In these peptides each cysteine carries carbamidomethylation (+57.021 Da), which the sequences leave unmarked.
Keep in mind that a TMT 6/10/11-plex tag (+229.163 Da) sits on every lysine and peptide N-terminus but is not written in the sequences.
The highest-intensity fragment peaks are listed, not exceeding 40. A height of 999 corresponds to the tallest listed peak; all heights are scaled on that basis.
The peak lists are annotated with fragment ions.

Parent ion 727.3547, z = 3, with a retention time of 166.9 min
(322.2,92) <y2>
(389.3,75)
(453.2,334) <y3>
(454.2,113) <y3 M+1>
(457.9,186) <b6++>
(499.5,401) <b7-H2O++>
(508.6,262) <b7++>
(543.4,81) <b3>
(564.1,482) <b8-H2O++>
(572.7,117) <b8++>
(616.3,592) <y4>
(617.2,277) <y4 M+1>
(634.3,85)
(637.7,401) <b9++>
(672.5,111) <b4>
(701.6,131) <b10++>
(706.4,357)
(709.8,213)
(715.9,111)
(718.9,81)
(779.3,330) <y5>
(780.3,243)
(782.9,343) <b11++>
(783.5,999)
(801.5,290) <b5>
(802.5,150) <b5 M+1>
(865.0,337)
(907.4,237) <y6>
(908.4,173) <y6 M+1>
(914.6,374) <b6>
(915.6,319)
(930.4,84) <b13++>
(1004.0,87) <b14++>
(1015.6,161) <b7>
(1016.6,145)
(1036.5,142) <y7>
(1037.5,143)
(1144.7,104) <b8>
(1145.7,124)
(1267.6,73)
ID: TLVEEITEEQYYMM[Oxidation]R
Chance of being right: 80%
Other contenders: TLVEEITEEQYYM[Oxidation]MR (15%)
Positional isomers that this scan does not fully resolve.
Protein match: Protein THEMIS (THEMIS, Q8N1K5)

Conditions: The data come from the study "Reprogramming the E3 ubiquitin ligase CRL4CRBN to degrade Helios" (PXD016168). Sample from Homo sapiens. Proteolysis was carried out with trypsin. MS/MS on Orbitrap Fusion Lumos, fragmentation by CID. Fragment m/z values are accurate only to about 0.5.